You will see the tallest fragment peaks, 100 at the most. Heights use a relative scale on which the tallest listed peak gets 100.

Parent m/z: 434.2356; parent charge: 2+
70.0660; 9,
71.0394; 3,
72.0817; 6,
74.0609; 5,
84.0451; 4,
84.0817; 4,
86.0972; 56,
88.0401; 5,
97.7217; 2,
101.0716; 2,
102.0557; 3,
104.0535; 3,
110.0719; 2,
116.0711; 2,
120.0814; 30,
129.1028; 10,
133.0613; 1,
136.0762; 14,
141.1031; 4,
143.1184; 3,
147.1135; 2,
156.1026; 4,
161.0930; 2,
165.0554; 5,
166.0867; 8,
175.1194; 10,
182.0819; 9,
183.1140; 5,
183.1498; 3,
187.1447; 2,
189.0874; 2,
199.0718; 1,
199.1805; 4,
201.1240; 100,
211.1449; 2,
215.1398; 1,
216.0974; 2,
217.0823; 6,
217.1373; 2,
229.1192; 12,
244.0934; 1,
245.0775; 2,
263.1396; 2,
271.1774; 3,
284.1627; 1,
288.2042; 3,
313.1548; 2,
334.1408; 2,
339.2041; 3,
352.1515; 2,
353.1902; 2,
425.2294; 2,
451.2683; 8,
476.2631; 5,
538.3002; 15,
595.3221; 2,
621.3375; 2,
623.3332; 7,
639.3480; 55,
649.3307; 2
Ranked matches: {"DITSYIR": "95%"}
Bonds covered: 5 of 6
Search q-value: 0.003
Organism: Nematostella vectensis
Annotated peaks:
* 201.12 = a2+
* 86.10 = immonium L/I
* 639.35 = y5+
* 538.30 = y4+
* 136.08 = immonium Y
* 229.12 = b2+
* 175.12 = y1+
* 451.27 = y3+
* 88.04 = a1+
* 74.06 = immonium T
* 271.18 = y2-NH3+
* 288.20 = y2+
* 334.14 = int TSY-H2O
* 352.15 = int TSY
* 187.14 = int IT-CO
* 621.34 = y5-H2O+
* 425.23 = parent-H2O++
* 161.09 = int TS-CO
* 189.09 = int TS
* 215.14 = int IT

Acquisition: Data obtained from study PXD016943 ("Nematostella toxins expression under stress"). Derived from Nematostella vectensis. The enzyme used for digestion was trypsin. Spectra from Q Exactive, fragmentation method HCD.